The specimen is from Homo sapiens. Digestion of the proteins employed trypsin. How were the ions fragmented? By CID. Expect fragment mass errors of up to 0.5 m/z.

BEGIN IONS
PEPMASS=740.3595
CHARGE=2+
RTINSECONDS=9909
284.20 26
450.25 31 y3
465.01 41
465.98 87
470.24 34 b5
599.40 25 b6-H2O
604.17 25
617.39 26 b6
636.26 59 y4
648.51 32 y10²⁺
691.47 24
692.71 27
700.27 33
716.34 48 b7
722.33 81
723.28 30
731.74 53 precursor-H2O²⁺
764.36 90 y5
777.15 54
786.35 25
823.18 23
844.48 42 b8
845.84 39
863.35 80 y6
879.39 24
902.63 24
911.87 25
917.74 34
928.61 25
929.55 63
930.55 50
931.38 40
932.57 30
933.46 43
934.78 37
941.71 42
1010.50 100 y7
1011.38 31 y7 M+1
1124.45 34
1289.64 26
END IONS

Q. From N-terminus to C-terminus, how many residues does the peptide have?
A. 12 residues long.

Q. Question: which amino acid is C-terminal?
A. That is arginine (R).

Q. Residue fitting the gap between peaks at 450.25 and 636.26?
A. For a gap of 186.01, the match is tryptophan (W), with residue mass 186.08.

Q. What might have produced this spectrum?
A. SPADVFVQWM[Oxidation]QR (confident)

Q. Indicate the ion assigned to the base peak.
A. The peak at m/z 1010.50 belongs to y7, i.e. the last 7 residues (FVQWMQR), charge 1+.